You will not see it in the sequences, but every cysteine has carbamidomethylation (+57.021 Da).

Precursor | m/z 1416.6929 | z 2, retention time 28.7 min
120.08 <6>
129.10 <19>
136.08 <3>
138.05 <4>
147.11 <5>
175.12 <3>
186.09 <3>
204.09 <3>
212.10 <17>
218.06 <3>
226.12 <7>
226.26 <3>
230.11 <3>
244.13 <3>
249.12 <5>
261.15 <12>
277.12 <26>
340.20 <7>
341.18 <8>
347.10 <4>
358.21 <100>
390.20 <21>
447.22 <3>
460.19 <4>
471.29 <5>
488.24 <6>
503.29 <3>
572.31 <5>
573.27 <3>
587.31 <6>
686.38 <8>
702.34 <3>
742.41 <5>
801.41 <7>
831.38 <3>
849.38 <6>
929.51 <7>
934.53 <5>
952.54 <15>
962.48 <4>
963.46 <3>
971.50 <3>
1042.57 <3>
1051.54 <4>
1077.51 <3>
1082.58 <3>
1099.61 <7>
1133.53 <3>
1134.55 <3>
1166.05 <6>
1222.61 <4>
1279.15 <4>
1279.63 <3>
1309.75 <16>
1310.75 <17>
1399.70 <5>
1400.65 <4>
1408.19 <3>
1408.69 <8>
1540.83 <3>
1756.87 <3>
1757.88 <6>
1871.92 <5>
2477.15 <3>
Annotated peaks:
147.11,y1
261.15,y2
358.21,y3
471.29,y4
686.38,y6
801.41,y7
929.51,y8
1099.61,y10
1309.75,y12
1756.87,y16
277.12,b2
390.20,b3
503.29,b4
849.38,b7
962.48,b8
1133.53,b10
129.10,y1-H2O
244.13,y2-NH3
340.20,y3-H2O
341.18,y3-NH3
1082.58,y10-NH3
702.34,b6-H2O
831.38,b7-H2O
249.12,a2
1408.19,parent-NH3++
212.10,int. PN
218.06,int. GC
347.10,int. GCE
460.19,int. LGCE
120.08,imm. F
1310.75,y12 isotope
1408.69,parent-NH3++ isotope
1757.88,y16 isotope
Peptide matches:
- FELLGCELNGCTEPLGLKDNTIPNK (very strong)
Chemical formula: C122H198N32O41S2; Calculated monoisotopic mass: 2831.3834 Da; Matched intensity: 73%; Bond coverage: 16 of 24; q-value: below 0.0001; Measured neutral mass: 2831.371 Da; Residues the ladder does not order: F1-E2, G5-E7, C11-E13, P14-L15, G16-L17, N20-T21

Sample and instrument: Protease for the digest: trypsin. For these measurements the instrument was Orbitrap Exploris 480.